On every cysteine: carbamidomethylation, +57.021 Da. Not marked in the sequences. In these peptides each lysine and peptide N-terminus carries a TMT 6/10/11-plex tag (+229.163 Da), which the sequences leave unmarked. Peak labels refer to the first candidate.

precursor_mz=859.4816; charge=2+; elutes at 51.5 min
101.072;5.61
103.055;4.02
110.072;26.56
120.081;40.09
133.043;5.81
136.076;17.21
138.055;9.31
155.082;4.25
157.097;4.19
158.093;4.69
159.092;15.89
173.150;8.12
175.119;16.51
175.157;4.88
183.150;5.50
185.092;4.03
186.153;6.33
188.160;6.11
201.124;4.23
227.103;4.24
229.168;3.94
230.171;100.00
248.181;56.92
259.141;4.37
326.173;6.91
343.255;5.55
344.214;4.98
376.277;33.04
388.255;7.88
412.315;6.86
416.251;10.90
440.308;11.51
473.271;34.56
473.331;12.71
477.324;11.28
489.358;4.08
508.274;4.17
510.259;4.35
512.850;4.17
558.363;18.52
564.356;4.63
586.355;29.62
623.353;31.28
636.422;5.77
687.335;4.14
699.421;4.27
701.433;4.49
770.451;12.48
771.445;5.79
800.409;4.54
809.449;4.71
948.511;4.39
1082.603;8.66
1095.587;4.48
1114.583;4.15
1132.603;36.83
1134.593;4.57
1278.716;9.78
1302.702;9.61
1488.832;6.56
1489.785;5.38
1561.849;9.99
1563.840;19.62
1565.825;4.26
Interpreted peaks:
175.12 → y1 +R
623.35 → y5
948.51 → y8 +PID
1132.60 → y10 +PS
1302.70 → y12 +GI
416.25 → b1 +W
473.27 → b2 +G
586.36 → b3 +I
770.45 → b5 +PS
158.09 → y1-NH3
259.14 → y2-NH3
1114.58 → y10-H2O
388.26 → a1
558.36 → a3
326.17 → PID internal
510.26 → PSPID internal
120.08 → immonium F
159.09 → immonium W
230.17 → cleaved tag
Proposed sequence: WGIPSPIDTVFTR [very strong]
Formula: C78[13C]4H125N18[15N]O21
Calculated monoisotopic mass: 1716.9402 Da
Precursor mass error: +4.9 ppm
Share of listed intensity explained: 50%
Bond coverage: 6 of 12
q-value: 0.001
Taxon: Homo sapiens
Termini: one end was not made by the enzyme
Order not shown by the fragments: P4-S5, P6-D8, T9-T12

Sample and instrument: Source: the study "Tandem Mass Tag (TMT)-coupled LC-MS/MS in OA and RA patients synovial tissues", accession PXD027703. Sample origin: Homo sapiens. Recorded for this sample: run type: fraction series; material: synovial tissue; mixed groups: rheumatoid arthritis pools and osteoarthritis pools; extract: high pH reversed-phase peptide fraction. The digesting enzyme was trypsin. MS/MS on Q Exactive, fragmentation by HCD.